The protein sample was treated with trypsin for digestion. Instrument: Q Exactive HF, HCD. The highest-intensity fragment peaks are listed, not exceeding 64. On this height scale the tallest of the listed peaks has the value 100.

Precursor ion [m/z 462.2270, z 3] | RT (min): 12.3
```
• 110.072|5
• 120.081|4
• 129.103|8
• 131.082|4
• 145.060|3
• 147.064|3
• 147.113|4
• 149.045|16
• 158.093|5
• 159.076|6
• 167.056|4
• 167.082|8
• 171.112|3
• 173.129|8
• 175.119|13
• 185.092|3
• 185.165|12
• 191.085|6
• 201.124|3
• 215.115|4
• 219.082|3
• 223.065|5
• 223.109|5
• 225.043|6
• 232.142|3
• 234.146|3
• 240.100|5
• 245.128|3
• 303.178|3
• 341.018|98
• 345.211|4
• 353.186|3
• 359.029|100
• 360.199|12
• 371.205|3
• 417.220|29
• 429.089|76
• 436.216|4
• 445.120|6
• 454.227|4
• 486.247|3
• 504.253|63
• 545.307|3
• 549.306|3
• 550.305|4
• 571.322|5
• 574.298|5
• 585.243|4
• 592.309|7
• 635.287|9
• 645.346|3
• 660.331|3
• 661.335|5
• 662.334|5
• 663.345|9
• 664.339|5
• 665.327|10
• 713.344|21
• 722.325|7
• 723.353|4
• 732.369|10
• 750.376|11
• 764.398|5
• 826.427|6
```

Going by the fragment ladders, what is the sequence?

Since the precursor at m/z 462.2270 has charge 3+, its neutral mass is 1383.659 Da.

y ions: C-terminus first, starting mass water plus a proton (19.018):
y1 175.119: +156.101 = R
y2 232.142: +57.023 = G
y3 303.178: +71.036 = A
y4 360.199: +57.021 = G
y5 417.220: +57.021 = G
y6 504.253: +87.033 = S
y7 635.287: +131.034 = M
y8 722.325: +87.038 = S
From: last y ion; to: whole peptide (MH+); difference: 662.34 = an unresolved gap

Beginning at a proton (1.007), read the b ions from the N-terminus:
b ion 592.309: +591.302 = an unresolved gap
b ion 663.345: +71.036 = A
b ion 750.376: +87.031 = S

So far the sequence reads {591.302}ASMSGGAGR, with masses in place of the unread parts.

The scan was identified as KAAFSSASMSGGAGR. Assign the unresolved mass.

591.302: KAAFSS, 591.302 by calculation
Peptide mass: 1383.656 Da (calculated).

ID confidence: 99%
Peak annotations:
504.253 y6
417.220 y5
175.119 y1
360.199 y4
750.376 b8
732.369 b8-H2O
663.345 b7
635.287 y7
592.309 b6
722.325 y8
158.093 y1-NH3
574.298 b6-H2O
120.081 imm. F
215.115 y2-NH3
232.142 y2
303.178 y3
486.247 y6-H2O